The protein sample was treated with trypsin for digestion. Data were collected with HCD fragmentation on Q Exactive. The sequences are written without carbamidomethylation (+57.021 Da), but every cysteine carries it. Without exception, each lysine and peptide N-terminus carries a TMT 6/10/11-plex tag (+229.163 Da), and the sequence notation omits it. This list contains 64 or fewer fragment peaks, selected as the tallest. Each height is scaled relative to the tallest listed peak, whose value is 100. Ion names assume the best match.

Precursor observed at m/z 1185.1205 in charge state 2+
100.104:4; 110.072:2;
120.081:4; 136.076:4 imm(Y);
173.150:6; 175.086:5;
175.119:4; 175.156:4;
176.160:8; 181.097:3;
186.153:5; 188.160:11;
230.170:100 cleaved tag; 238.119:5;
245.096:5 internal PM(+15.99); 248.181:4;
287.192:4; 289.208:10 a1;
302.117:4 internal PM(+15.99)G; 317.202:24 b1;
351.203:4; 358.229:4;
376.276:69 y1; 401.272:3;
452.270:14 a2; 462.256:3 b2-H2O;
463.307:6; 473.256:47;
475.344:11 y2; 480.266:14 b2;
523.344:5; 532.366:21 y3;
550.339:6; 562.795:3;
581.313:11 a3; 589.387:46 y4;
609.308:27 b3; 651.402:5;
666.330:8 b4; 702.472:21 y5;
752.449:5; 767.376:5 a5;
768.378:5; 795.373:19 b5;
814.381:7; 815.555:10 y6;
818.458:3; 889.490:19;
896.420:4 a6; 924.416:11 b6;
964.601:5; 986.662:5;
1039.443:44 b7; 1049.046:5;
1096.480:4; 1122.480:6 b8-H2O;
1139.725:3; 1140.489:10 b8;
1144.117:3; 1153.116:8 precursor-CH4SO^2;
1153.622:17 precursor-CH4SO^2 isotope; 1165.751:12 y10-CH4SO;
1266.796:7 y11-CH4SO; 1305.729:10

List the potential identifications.
1. SYEGEEDTPM(+15.99)GLLLGGVK [0.99]

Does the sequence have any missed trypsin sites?
Zero.

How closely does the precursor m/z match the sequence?
Referenced to the computed m/z of 1185.1192, the error is +1.1 ppm.

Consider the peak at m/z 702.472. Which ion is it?
The peak at m/z 702.472 is y5: the last 5 residues (LGGVK), charge 1+.